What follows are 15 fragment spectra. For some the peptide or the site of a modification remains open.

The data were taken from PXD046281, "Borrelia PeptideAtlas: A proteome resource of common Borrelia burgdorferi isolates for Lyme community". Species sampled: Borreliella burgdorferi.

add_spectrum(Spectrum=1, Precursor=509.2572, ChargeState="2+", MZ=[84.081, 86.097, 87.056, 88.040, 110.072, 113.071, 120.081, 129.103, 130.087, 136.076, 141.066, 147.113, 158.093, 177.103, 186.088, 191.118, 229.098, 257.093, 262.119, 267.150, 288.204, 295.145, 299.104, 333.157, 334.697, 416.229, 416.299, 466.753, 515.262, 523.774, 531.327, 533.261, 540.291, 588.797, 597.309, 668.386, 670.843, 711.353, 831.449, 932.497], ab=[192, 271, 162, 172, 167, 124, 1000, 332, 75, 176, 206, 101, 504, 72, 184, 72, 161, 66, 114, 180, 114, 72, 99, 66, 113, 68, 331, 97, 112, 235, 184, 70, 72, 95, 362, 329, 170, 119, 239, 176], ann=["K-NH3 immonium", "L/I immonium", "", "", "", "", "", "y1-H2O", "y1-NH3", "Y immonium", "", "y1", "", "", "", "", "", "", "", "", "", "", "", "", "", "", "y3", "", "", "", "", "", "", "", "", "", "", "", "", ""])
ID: KEY(+79.97)TLRK (weak, 45%); else KEYT(+79.97)LRK (weak, 45%)
Too few site-determining ions to place the modification firmly.
Neutral mass: 1016.500 Da

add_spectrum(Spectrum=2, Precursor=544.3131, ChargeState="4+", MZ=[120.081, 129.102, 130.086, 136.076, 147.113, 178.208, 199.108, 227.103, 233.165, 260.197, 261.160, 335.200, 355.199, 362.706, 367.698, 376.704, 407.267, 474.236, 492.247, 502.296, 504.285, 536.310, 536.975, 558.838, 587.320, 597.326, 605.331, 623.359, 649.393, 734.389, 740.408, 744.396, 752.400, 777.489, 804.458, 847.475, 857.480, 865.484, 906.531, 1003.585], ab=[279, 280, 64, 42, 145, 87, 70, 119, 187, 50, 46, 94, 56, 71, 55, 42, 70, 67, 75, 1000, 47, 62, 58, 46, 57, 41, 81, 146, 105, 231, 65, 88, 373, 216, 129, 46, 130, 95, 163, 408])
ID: no peptide assigned
Neutral mass: 2173.223 Da

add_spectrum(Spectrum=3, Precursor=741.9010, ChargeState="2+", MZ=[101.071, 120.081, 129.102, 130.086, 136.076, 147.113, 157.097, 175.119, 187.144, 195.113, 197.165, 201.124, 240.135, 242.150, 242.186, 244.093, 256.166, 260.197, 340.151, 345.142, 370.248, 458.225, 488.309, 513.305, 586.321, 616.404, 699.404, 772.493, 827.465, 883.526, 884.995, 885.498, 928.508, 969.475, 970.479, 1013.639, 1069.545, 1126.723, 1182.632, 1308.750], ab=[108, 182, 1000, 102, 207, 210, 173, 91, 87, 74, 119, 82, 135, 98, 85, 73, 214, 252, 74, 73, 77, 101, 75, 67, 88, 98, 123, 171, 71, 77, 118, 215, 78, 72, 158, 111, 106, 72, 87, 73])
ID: unassigned
Neutral mass: 1481.787 Da

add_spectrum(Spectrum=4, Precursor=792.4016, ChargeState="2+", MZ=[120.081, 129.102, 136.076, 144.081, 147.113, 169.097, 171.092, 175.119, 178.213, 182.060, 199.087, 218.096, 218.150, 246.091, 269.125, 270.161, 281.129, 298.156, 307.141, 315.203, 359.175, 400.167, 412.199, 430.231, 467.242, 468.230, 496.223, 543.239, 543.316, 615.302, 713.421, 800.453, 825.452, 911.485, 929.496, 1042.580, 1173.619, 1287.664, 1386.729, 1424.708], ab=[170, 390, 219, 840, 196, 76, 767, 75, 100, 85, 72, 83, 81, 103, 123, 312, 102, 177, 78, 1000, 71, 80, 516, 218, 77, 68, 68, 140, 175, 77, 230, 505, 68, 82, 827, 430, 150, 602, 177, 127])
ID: none found
Neutral mass: 1582.789 Da

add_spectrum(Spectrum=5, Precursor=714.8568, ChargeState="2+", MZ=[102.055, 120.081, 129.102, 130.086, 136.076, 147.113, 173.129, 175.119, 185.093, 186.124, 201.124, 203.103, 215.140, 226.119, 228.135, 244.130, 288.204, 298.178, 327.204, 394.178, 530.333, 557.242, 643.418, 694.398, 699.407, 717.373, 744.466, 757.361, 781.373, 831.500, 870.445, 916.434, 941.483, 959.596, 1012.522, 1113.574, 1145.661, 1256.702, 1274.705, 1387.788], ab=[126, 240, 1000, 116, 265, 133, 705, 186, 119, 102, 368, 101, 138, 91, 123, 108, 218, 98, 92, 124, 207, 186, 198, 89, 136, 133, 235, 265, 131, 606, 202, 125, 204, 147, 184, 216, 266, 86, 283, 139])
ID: unidentified
Neutral mass: 1427.699 Da

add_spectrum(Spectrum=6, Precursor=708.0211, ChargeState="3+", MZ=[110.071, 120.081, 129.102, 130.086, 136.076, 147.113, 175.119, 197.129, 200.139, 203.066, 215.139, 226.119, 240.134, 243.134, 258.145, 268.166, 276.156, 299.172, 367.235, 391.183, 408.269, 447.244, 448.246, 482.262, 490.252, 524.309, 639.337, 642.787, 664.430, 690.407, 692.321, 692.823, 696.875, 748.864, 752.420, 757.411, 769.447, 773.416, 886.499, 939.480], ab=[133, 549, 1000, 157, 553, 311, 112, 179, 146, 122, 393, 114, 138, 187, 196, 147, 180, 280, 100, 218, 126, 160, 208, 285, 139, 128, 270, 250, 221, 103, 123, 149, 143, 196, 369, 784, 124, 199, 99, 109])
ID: unknown
Neutral mass: 2121.041 Da

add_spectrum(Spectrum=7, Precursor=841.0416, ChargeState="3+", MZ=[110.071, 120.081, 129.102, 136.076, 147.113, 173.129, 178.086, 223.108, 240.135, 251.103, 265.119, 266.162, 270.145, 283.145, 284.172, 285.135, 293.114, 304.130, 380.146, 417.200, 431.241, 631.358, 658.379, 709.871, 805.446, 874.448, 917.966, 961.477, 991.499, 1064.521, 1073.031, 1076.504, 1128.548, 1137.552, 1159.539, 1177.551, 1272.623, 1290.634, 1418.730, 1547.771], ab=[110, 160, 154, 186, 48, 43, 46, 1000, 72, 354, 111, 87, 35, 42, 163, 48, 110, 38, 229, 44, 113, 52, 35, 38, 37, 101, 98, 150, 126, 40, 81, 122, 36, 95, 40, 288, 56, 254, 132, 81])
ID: no confident match
Neutral mass: 2520.103 Da

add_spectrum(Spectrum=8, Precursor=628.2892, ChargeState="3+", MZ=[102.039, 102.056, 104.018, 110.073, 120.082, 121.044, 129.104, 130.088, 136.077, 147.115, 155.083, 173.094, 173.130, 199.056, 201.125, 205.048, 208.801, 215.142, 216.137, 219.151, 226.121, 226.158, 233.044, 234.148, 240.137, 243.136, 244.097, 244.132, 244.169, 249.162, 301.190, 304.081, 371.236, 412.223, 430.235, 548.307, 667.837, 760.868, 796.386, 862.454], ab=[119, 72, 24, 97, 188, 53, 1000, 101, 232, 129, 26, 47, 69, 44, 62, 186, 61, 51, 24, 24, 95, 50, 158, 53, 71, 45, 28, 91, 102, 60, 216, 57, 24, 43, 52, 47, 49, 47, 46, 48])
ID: no reliable match
Neutral mass: 1881.846 Da

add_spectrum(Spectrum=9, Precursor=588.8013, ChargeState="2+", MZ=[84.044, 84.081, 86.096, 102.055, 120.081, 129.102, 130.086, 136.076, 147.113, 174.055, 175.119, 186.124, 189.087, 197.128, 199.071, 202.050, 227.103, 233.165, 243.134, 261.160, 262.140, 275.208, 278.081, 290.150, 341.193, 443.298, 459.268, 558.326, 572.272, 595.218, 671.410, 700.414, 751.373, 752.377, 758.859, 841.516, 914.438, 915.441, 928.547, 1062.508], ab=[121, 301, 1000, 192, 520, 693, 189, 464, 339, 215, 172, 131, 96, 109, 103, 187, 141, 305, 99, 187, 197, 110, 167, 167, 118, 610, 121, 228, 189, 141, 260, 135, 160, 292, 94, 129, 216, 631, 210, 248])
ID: unidentified
Neutral mass: 1175.588 Da

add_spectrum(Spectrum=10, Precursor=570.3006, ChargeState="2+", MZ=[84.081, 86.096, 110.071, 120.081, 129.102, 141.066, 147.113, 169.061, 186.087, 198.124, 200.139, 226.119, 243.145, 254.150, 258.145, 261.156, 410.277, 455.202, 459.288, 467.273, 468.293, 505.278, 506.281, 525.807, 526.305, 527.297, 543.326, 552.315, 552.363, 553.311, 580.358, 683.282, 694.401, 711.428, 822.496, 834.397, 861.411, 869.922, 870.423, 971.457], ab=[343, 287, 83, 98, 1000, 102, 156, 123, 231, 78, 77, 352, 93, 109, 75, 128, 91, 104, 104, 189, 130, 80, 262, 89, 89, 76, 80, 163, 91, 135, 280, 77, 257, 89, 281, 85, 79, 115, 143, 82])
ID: not identified
Neutral mass: 1138.587 Da

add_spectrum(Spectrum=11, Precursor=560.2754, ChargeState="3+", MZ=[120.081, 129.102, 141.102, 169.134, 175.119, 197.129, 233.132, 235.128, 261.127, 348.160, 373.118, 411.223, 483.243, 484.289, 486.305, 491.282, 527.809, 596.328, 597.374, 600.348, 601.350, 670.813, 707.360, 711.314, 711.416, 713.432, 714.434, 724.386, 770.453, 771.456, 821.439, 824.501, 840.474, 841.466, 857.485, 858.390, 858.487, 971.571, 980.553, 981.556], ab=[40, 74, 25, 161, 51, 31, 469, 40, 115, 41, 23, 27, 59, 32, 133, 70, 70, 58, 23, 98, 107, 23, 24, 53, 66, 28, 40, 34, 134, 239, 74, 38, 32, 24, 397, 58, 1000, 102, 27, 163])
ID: none found
Neutral mass: 1677.804 Da

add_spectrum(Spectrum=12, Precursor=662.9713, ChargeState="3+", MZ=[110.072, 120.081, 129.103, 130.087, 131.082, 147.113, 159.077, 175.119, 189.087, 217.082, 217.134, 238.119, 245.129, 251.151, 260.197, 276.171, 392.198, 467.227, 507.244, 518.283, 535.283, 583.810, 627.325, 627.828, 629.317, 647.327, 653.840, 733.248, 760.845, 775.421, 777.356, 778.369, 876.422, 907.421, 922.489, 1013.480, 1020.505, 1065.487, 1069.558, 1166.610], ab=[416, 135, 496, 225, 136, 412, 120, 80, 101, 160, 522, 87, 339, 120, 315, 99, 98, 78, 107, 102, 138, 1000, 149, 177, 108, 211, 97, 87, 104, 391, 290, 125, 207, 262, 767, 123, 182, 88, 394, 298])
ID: unassigned
Neutral mass: 1985.892 Da

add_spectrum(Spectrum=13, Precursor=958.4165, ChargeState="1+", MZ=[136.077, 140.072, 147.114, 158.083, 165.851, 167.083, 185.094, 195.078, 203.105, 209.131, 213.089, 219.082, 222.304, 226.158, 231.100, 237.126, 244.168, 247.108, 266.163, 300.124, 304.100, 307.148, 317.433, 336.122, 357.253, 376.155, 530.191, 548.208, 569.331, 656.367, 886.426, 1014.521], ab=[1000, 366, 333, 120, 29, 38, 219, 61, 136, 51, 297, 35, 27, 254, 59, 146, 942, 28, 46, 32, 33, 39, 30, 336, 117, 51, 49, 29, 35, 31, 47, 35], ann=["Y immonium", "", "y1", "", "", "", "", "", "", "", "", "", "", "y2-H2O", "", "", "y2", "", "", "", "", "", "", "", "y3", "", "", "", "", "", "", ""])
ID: N(+0.98)Y(+79.97)KN(+0.98)IPK (weak, 50%); else N(+0.98)Y(+79.97)KNIPK selected as M+1 (very weak, 30%); else NY(+79.97)KN(+0.98)IPK selected as M+1 (very weak, 15%)
A deamidated peptide is hard to tell from a heavier isotope of the unmodified one.
Neutral mass: 957.409 Da

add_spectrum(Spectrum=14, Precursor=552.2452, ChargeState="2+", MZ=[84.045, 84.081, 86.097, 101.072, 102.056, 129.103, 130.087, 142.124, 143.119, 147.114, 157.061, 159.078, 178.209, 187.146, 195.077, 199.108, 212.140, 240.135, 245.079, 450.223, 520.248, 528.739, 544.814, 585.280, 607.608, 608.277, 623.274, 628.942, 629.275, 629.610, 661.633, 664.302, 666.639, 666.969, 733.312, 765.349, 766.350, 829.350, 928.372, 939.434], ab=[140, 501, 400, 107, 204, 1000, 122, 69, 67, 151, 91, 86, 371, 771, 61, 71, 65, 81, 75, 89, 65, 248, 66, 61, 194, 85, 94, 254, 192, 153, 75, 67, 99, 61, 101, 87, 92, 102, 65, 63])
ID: unknown
Neutral mass: 1102.476 Da

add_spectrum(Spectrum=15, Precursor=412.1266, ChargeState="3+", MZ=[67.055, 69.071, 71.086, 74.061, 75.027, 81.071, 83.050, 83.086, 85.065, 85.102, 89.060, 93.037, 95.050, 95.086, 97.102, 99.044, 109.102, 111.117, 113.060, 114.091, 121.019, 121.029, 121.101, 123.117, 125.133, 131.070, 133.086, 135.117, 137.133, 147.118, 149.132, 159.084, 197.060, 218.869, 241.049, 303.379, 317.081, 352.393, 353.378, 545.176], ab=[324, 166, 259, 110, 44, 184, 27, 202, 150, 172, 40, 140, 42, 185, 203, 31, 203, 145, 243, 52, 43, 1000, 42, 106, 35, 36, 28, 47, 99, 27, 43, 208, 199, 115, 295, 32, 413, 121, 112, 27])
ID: none found
Neutral mass: 1233.358 Da